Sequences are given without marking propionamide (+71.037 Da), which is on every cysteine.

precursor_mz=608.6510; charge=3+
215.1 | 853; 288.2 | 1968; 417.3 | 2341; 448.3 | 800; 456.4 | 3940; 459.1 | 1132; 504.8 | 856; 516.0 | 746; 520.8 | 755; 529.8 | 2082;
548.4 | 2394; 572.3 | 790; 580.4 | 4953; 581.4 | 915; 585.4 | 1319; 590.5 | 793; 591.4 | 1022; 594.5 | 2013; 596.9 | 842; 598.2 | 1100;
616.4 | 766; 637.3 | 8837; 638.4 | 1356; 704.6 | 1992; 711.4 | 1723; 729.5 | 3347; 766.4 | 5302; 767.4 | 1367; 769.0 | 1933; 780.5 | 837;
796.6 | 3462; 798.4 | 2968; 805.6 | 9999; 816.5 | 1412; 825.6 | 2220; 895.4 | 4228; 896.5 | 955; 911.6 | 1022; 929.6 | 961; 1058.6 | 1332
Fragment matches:
y2 +LR: 288.2
y3 +E: 417.3
y4 +Y: 580.4
y5 +G: 637.3
y6 +E: 766.4
y7 +E: 895.4
y7++: 448.3
y8++ +L: 504.8
y9++ +S: 548.4
y15++: 805.6
b2 +TI: 215.1
b7: 616.4
b8 +L: 729.5
b9 +S: 816.5
b10 +L: 929.6
b11 +E: 1058.6
b11++: 529.8
b12++ +E: 594.5
b14++ +GY: 704.6
b15++ +E: 769.0
b16++ +L: 825.6
y15-H2O++: 796.6
b8-H2O: 711.4
b9-H2O: 798.4
b10-H2O: 911.6
b10-H2O++: 456.4
b11-H2O++: 520.8
b12-H2O++: 585.4
y4 isotope: 581.4
y5 isotope: 638.4
y6 isotope: 767.4
y7 isotope: 896.5
Interpretation: TIASGSVLSLEEGYELR (confidence 0.99)
Mods: none | Chemical formula: C79H130N20O29 | Mass error: -0.0 ppm | Explained intensity: 92% | Observed mass: 1822.931 Da

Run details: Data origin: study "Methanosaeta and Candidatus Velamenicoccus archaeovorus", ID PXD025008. Cleavage enzyme: trypsin. Instrument: LTQ Orbitrap Velos (fragmentation by CID). Fragment masses are of low resolution, good to about 0.5 m/z.